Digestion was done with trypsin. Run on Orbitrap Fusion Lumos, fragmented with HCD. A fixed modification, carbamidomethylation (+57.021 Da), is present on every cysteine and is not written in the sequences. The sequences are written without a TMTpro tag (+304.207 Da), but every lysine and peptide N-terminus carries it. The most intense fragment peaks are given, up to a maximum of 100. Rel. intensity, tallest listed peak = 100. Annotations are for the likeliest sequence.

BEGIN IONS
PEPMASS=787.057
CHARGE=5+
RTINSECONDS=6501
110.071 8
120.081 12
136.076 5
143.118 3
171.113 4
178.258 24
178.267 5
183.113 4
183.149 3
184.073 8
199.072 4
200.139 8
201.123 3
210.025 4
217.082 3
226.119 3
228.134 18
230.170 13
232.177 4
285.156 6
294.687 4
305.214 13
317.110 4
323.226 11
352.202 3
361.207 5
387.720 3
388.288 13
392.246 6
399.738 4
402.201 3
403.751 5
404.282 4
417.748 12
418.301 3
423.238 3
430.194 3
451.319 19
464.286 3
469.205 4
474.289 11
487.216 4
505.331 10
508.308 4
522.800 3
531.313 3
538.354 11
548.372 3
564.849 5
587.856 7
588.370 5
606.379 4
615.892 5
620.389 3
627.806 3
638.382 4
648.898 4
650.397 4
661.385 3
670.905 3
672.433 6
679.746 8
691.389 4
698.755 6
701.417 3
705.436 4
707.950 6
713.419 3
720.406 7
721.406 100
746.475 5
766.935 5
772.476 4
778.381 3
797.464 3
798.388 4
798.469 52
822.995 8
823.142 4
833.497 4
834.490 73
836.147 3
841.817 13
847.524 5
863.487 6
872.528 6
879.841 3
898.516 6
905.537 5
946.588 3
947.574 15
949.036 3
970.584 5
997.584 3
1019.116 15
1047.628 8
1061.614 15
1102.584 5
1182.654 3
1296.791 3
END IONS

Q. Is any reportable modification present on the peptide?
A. Yes. On the peptide: oxidation on M19.

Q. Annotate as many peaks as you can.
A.
ion	m/z
imm. Y	136.076
int IG-CO	143.118
int IG	171.113
int VT-H2O	183.113
int TD-H2O	199.072
int IN-CO	200.139
int VT	201.123
int TD	217.082
int IN	228.134
int NIG	285.156
cleaved tag	305.214
int GGSD	317.110
b1	392.246
y4^2+	399.738
y1	451.319
b2	505.331
y2	538.354
b3-H2O	588.370
b3	606.379
y5^2+	615.892
y6^2+	672.433
y3	701.417
y7^2+	707.950
b4	721.406
int EALK	746.475
y8^2+	772.476
y4	798.469
y9^2+	822.995
b5	834.490
y10^2+	872.528
b6	947.574
b7	1061.614

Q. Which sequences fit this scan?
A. SITDIINIGIGGSDLGPLM(+15.99)VTEALKPYSK
Probability correct: 0.90

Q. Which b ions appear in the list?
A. b1, b2, b3, b4, b5, b6 and b7.

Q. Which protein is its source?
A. Glucose-6-phosphate isomerase (Gpi, P06745), residues 148 to 176; it is shared, with other genes numbering 1.